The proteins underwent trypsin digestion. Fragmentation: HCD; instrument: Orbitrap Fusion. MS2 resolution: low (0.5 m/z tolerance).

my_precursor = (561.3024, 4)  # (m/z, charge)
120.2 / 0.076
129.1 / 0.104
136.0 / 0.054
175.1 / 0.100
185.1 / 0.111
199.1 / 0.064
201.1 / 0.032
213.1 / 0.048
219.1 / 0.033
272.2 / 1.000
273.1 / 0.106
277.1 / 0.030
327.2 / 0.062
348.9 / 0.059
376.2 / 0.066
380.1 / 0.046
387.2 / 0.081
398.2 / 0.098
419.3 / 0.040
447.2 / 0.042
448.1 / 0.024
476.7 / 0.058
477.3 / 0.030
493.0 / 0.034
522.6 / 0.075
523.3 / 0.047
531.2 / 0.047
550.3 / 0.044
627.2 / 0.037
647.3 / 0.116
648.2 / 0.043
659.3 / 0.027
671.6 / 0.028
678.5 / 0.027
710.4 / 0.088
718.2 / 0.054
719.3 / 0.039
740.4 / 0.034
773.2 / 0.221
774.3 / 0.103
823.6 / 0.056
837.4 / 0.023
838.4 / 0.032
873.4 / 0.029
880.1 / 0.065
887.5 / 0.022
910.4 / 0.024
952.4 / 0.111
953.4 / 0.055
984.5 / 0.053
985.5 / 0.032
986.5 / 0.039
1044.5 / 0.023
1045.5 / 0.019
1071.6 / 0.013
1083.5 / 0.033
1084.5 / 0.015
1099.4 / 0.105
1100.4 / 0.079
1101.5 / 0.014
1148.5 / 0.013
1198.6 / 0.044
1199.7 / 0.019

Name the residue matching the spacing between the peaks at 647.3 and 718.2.
The residue mass of alanine (A) is 71.0, which matches the gap of 70.9.

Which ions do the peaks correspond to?
120.2 [Imm-F], 136.0 [Imm-Y], 175.1 [y1], 185.1 [a2], 213.1 [b2], 272.2 [y2], 387.2 [y3], 476.7 [b8^2], 647.3 [y5], 710.4 [b6 or y12^2], 718.2 [y6], 952.4 [b8], 953.4 [b8 isotope], 1044.5 [y9], 1045.5 [y9 isotope], 1099.4 [b9], 1100.4 [b9 isotope], 1198.6 [b10], 1199.7 [b10 isotope]

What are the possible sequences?
DPIDRIIEFVPTKAPYDPR (secure)

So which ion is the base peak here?
The peak at m/z 272.2 is assigned to y2, which represents the last 2 residues (PR), charge 1+.

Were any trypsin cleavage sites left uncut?
2, located after R5 and K13.

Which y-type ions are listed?
y1, y2, y3, y5, y6 and y9.

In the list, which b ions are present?
b2, b8, b9 and b10.